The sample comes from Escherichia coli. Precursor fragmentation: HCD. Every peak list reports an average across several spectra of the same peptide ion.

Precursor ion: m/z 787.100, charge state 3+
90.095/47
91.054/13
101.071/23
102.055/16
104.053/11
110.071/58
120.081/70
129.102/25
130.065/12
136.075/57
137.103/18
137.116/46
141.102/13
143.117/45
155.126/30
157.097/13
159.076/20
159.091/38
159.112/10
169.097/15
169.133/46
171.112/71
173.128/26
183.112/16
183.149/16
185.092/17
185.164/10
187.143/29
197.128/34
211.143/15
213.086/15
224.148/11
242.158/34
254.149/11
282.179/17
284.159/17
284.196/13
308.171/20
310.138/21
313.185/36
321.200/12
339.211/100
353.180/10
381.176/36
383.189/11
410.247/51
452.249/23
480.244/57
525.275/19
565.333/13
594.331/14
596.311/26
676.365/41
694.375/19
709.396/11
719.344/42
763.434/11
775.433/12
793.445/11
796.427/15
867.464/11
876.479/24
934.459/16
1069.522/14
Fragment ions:
* 155.126 = y1
* 242.158 = y2
* 339.211 = y3
* 410.247 = y4
* 525.275 = y5
* 596.311 = y6
* 709.396 = y7
* 796.427 = y8
* 867.464 = y9
* 1069.522 = y11
* 171.112 = b2
* 284.196 = b3
* 763.434 = b8
* 137.116 = y1-H2O
* 224.148 = y2-H2O
* 321.200 = y3-H2O
* 143.117 = a2
* 282.179 = internal-ALP
* 310.138 = internal-PPD
* 381.176 = internal-PPDA
* 383.189 = internal-PDAV
* 480.244 = internal-PPDAV
Possible identities:
1. VALPPDAVLTVTLSDASLADAPSK[Label:13C(6)15N(2)] (99%)
Mods: a heavy SILAC label on K24; Formula: C98[13C]6H175N23[15N]2O36; Calculated mass: 2358.2774 Da; Intensity explained: 40%; Cleavages seen: 13 of 23; Source protein: Uncharacterized lipoprotein YbaY (ybaY, P77717); Residues: 60-83; Stretches of unproven order: V1-A2, P4-V8, L9-L13, S14-D15